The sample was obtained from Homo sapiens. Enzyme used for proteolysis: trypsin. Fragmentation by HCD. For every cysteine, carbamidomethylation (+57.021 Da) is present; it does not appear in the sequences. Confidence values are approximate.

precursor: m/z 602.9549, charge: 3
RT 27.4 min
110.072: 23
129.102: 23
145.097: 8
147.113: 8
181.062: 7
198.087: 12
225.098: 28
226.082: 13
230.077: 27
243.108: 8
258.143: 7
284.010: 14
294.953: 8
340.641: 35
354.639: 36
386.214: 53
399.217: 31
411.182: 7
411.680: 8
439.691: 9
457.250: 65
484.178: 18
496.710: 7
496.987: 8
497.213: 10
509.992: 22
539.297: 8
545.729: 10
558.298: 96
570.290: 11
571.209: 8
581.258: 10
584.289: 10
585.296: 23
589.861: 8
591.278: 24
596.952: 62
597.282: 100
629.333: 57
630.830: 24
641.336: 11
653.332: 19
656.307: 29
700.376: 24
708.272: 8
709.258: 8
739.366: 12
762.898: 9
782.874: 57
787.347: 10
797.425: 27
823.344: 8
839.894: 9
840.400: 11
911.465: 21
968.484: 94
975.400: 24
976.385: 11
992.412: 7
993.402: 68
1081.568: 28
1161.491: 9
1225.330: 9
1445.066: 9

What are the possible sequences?
QNSGDSHLGGGPAATAGGPR [near certain]

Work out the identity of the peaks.
H immonium 110.072, b(2)-H2O 225.098, b(2)-NH3 226.082, b(2) 243.108, b(7)-H2O^2+ 354.639, y(4) 386.214, y(9)^2+ 399.217, b(8)-H2O^2+ 411.182, b(9)-H2O^2+ 439.691, y(5) 457.250, b(5)-H2O 484.178, b(11)-H2O^2+ 496.710, b(12)-NH3^2+ 545.729, y(6) 558.298, b(6)-H2O 571.209, parent-H2O^3+ 596.952, parent-NH3^3+ 597.282, y(7) 629.333, y(15)^2+ 653.332, y(8) 700.376, b(7)-H2O 708.272, b(7)-NH3 709.258, y(17)^2+ 739.366, y(18)^2+ 782.874, y(9) 797.425, y(19)^2+ 839.894, y(19)^2+ iso1 840.400, y(11) 911.465, y(12) 968.484, b(11)-H2O 992.412, b(11)-NH3 993.402, y(13) 1081.568, b(13)-NH3 1161.491